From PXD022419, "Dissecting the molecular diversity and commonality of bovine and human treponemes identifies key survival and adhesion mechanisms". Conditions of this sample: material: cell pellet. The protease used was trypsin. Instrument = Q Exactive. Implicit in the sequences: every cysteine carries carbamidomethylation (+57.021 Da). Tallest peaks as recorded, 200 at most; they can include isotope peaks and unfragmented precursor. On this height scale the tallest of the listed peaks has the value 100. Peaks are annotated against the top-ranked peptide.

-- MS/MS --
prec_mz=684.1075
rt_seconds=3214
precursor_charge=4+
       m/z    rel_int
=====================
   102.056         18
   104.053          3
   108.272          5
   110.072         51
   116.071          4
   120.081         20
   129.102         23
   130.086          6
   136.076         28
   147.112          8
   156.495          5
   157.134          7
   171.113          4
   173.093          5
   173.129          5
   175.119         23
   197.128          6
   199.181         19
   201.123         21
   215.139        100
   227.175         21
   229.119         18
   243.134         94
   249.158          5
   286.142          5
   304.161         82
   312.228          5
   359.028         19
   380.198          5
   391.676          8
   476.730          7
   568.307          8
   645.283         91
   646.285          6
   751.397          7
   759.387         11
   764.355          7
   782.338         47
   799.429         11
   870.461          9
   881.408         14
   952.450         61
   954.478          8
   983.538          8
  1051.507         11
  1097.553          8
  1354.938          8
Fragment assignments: 175.119 y1, 304.161 y2, 645.283 y5, 782.338 y6, 391.676 y6++, 881.408 y7, 952.450 y8, 476.730 y8++, 1051.507 y9, 243.134 b2, 215.139 a2, 171.113 internal LG, 173.093 internal AT, 199.181 internal LL-CO, 227.175 internal LL, 102.056 Imm-E, 110.072 Imm-H, 646.285 y5 isotope
Best hit: IEIATTRPETLLGDTAVAVHPEDER (confidence 0.90)
Chemical formula: C117H193N33O42
Theoretical neutral mass: 2732.3981 Da
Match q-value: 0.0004
Neutral mass: 2732.401 Da